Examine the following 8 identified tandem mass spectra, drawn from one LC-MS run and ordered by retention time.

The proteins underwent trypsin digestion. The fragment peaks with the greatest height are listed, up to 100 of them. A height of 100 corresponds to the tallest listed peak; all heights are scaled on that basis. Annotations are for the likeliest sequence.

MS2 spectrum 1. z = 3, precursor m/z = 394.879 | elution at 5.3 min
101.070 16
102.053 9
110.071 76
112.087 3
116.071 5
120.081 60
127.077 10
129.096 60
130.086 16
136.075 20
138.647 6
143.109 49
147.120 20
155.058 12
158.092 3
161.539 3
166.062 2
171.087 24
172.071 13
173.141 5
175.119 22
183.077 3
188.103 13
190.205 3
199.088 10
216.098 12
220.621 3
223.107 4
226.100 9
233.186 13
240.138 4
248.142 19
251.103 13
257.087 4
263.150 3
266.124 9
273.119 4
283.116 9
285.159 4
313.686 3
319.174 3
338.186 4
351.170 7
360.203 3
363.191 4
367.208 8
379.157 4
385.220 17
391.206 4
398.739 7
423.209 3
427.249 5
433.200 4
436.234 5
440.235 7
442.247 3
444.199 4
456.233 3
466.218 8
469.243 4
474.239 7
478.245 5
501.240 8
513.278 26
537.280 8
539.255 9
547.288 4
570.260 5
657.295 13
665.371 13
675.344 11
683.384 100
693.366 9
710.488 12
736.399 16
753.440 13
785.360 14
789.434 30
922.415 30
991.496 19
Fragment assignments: 385.220 [y3], 513.278 [y4], 313.686 [y5 2+], 683.384 [y6], 398.739 [y7 2+], 427.249 [y8 2+], 216.098 [b2], 130.086 [y1-NH3], 116.071 [y2-NH3 2+], 367.208 [y3-H2O], 665.371 [y6-H2O], 539.255 [b6-H2O], 188.103 [a2], 273.119 [int(TNG)], 285.159 [int(NGI)], 436.234 [int(GIQH)], 101.070 [immonium Q], 110.071 [immonium H]
Likeliest peptide: NTNGIGIQHTK [confident]
Elemental formula: C49H83N17O17; Cleavages seen: 7 of 10; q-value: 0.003

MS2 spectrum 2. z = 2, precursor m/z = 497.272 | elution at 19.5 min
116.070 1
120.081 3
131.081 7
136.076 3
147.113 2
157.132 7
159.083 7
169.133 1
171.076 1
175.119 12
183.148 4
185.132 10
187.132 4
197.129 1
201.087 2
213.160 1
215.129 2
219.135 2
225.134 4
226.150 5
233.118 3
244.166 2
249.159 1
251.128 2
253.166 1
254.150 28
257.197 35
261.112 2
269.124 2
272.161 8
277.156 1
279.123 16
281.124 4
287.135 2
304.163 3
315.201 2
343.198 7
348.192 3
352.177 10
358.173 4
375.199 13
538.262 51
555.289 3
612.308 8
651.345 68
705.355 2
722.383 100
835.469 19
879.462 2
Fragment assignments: 175.119 [y1], 304.163 [y2], 375.199 [y3], 538.262 [y4], 651.345 [y5], 722.383 [y6], 835.469 [y7], 272.161 [b3], 343.198 [b4], 287.135 [y2-NH3], 358.173 [y3-NH3], 705.355 [y6-NH3], 254.150 [b3-H2O], 131.081 [a2], 244.166 [a3], 315.201 [a4], 201.087 [int(AE)], 249.159 [int(LY-CO)], 277.156 [int(LY)], 348.192 [int(ALY)], 136.076 [immonium Y]
Likeliest peptide: GTIALYAER [confident]
Elemental formula: C44H72N12O14; Cleavages seen: 7 of 8; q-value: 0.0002

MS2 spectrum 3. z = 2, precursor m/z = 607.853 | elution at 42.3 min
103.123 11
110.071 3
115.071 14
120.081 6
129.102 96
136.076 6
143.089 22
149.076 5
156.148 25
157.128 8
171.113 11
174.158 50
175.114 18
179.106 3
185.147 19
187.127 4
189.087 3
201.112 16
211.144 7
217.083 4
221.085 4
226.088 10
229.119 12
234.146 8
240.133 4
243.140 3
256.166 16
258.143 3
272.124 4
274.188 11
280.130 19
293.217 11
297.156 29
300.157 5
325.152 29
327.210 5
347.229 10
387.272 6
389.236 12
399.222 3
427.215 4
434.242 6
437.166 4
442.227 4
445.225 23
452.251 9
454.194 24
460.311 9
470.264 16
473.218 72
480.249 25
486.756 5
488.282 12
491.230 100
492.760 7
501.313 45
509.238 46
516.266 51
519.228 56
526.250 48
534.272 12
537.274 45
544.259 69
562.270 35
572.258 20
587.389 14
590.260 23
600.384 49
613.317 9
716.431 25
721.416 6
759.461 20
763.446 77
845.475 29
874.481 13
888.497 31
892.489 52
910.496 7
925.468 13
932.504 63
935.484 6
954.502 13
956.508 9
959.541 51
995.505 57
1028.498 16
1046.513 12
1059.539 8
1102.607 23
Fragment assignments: 234.146 [y2], 347.229 [y3], 460.311 [y4], 759.461 [y7], 888.497 [y8], 959.541 [y9], 256.166 [b3], 129.102 [y1-H2O]
Likeliest peptide: AAIAEADILLSK [fairly confident]
Elemental formula: C54H95N13O18; Cleavages seen: 6 of 11; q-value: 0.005

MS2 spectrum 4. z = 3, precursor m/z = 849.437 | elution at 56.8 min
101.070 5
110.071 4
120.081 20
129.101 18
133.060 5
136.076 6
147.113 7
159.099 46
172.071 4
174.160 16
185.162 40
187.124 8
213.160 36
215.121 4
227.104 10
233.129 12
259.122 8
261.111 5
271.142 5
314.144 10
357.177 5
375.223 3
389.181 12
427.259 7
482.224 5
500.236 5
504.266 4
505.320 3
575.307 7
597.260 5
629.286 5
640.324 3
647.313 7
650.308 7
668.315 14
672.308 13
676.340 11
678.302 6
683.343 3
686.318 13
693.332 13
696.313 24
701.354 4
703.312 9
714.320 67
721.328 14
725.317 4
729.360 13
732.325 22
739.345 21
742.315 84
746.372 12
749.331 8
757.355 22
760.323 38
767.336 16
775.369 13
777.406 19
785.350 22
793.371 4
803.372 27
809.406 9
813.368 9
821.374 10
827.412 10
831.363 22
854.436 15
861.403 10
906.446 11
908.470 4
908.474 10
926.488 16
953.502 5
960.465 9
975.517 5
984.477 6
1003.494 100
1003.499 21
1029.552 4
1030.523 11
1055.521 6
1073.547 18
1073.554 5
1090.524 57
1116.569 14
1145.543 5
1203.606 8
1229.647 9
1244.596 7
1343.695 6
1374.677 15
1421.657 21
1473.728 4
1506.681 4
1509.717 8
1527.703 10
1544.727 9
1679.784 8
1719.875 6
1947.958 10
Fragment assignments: 147.113 [y1], 375.223 [y3], 504.266 [y4], 575.307 [y5], 676.340 [y6], 777.406 [y7], 906.446 [y8], 1003.494 [y9], 1090.524 [y10], 1203.606 [y11], 1374.677 [y13], 1473.728 [y14], 1719.875 [y16], 213.160 [b2], 427.259 [b4], 827.412 [b8], 926.488 [b9], 1073.554 [b10], 1229.647 [b12], 1343.695 [b13], 129.101 [y1-H2O], 809.406 [b8-H2O], 908.474 [b9-H2O], 1055.521 [b10-H2O], 185.162 [a2], 271.142 [int(VGN)], 500.236 [int(PESSV)], 120.081 [immonium F]
Likeliest peptide: IVVDPESSVFVGNLSPETTAEDLK [confident]
Elemental formula: C112H180N26O41; Cleavages seen: 17 of 23; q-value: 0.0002

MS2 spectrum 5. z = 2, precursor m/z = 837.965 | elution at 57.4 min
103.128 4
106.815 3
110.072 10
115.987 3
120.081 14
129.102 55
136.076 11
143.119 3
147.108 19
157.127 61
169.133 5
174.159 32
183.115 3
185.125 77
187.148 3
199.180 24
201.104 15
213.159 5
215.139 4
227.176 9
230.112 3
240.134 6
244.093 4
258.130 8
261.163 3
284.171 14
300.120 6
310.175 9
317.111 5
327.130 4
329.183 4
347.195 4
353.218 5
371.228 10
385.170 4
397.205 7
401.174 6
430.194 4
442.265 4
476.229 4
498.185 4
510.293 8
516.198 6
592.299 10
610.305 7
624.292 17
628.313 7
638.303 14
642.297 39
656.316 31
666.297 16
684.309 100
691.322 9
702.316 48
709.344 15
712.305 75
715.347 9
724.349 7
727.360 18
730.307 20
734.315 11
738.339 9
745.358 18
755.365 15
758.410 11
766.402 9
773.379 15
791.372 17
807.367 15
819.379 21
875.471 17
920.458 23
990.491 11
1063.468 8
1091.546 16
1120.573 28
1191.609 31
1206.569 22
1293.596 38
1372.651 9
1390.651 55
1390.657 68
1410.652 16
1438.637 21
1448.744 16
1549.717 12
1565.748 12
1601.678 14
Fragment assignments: 347.195 [y3], 476.229 [y4], 807.367 [y7], 920.458 [y8], 1120.573 [y10], 1191.609 [y11], 1448.744 [y14], 227.176 [b2], 371.228 [b4], 129.102 [y1-H2O], 329.183 [y3-H2O], 353.218 [b4-H2O], 199.180 [a2]
Likeliest peptide: LIGSLASILTTEEAEK [fairly confident]
Elemental formula: C73H127N17O27; Cleavages seen: 8 of 15; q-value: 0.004

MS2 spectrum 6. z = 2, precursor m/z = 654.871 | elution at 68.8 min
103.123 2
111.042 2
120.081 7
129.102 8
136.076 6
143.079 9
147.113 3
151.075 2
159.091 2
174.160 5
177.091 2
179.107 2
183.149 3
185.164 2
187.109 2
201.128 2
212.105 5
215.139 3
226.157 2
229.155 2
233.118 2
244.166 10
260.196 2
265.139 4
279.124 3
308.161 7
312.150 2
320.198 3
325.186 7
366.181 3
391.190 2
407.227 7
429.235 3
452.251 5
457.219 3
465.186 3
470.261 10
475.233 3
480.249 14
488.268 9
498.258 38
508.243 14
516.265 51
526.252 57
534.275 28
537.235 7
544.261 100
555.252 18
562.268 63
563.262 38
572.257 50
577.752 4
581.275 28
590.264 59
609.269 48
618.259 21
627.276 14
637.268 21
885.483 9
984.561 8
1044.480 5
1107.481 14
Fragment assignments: 147.113 [y1], 244.166 [y2], 407.227 [y3], 885.483 [y7], 984.561 [y8], 212.105 [b2], 325.186 [b3], 129.102 [y1-H2O], 226.157 [y2-H2O], 308.161 [b3-NH3], 120.081 [immonium F], 136.076 [immonium Y]
Likeliest peptide: NPLVIFFAYPK [fairly confident]
Elemental formula: C67H97N13O14; Cleavages seen: 6 of 10; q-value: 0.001

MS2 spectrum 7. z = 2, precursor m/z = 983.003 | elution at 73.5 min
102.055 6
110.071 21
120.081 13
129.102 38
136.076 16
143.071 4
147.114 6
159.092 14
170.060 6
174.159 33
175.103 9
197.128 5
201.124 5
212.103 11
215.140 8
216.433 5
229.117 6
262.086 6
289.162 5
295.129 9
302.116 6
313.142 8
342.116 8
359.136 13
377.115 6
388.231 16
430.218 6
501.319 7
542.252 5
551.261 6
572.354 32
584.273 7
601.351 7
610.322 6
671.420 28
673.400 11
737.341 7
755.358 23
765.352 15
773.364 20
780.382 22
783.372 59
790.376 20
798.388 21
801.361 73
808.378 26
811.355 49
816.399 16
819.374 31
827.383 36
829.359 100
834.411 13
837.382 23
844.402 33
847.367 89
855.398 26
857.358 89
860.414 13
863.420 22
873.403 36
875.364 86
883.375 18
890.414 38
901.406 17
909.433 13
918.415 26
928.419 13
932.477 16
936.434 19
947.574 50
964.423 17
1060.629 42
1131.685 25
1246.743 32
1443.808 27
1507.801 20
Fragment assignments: 289.162 [y2], 388.231 [y3], 501.319 [y4], 572.354 [y5], 671.420 [y6], 947.574 [y8], 1131.685 [y10], 1507.801 [y13], 302.116 [b2], 359.136 [b3], 1443.808 [y13-CH4SO], 136.076 [immonium Y], 159.092 [immonium W]
Likeliest peptide: WDGVNM(ox)DALYLVAIVNR [fairly confident]
Elemental formula: C88H137N23O26S; Cleavages seen: 10 of 16; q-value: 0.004

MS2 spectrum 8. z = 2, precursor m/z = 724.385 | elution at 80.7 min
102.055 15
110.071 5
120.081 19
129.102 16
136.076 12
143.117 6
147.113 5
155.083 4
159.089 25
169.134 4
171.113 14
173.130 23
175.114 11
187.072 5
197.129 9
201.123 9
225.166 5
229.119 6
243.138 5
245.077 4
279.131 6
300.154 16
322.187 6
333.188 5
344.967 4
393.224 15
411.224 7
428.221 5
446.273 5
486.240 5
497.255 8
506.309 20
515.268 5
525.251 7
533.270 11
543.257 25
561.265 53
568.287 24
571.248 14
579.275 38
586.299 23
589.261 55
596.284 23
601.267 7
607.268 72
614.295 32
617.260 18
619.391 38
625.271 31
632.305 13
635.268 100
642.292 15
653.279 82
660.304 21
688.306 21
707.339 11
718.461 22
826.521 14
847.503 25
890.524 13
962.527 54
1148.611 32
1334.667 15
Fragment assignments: 322.187 [y2], 393.224 [y3], 506.309 [y4], 619.391 [y5], 718.461 [y6], 847.503 [y7], 962.527 [y8], 1148.611 [y9], 1334.667 [y11], 171.113 [b2], 300.154 [b3], 486.240 [b4], 601.267 [b5], 143.117 [a2], 102.055 [immonium E], 120.081 [immonium F], 159.089 [immonium W]
Likeliest peptide: LGEWDEVLLAFR [confident]
Elemental formula: C68H102N16O19; Cleavages seen: 10 of 11; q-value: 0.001